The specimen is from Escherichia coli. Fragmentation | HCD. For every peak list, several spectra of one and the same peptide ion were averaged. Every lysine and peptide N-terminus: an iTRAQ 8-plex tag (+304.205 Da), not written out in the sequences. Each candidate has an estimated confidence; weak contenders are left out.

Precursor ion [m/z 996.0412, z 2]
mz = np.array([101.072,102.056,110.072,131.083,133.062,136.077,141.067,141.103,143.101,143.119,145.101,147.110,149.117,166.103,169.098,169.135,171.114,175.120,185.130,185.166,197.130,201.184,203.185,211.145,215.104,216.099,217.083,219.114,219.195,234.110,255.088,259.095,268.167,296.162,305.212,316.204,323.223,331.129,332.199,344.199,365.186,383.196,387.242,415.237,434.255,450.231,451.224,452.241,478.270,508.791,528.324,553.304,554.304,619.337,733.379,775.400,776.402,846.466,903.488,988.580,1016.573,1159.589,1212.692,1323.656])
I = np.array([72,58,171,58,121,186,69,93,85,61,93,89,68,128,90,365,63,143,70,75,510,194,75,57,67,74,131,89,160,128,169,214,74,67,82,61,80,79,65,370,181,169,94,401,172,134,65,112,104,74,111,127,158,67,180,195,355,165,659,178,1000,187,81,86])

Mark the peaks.
133.06 (y1 +N), 234.11 (y2 +T), 434.26 (b1 +E), 619.34 (b3 +AN), 733.38 (b4 +N), 846.47 (b5 +L), 903.49 (b6 +G), 1016.57 (b7 +I), 1212.69 (b9 +PV), 216.10 (y2-18), 217.08 (y2-17), 331.13 (y3-18), 988.58 (a7), 268.17 (internal GIP), 332.20 (internal FAI), 344.20 (internal PVF), 415.24 (internal PVFA), 528.32 (internal PVFAI), 102.06 (imm E), 305.21 (cleaved tag)

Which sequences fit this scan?
EANNLGIPVFAIVDTN [99%]

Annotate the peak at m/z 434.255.
m/z 434.255 is b1: the first residue (E), charge 1+.

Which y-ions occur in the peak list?
y1 and y2.

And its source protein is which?
Small ribosomal subunit protein uS2 (rpsB, P0A7V0), residues 175 to 190.